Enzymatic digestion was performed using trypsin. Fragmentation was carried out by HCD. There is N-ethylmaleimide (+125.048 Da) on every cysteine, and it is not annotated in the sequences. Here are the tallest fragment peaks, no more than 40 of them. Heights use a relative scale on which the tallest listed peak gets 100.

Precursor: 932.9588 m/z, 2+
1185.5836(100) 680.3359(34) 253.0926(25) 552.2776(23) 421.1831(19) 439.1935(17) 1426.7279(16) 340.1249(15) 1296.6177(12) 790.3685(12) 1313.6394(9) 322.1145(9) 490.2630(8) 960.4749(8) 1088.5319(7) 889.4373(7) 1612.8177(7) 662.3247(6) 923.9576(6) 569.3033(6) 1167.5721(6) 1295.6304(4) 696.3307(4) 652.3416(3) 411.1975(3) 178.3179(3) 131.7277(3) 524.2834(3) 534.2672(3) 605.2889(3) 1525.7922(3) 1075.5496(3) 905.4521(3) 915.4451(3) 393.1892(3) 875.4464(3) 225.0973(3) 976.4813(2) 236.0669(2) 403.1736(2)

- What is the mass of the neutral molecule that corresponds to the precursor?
  1863.903 Da, obtained as 2 × (m/z − 1.00728).

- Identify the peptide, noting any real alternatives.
  DHSVLQPGAAVGQDGGAGTK
Assignment confidence: 99%

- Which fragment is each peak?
  1185.58 y14
680.34 b6
253.09 b2
552.28 b5
421.18 b4-H2O
439.19 b4
1426.73 y16
340.12 b3
1296.62 y15-NH3
790.37 y9
1313.64 y15
322.11 b3-H2O
490.26 y6
960.47 y11
1088.53 y13
889.44 y10
1612.82 y18
662.32 b6-H2O
923.96 parent-H2O++
1167.57 y14-H2O
1295.63 y15-H2O
652.34 a6
411.20 a4
524.28 a5
534.27 b5-H2O
605.29 y7
1525.79 y17
1075.55 b11
905.45 b9
875.45 y19++
225.10 a2
976.48 b10

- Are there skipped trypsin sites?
  It has none.

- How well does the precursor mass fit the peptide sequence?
  Against the calculated m/z of 932.9610, the error is -2.4 ppm.

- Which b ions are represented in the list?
  b2, b3, b4, b5, b6, b9, b10 and b11.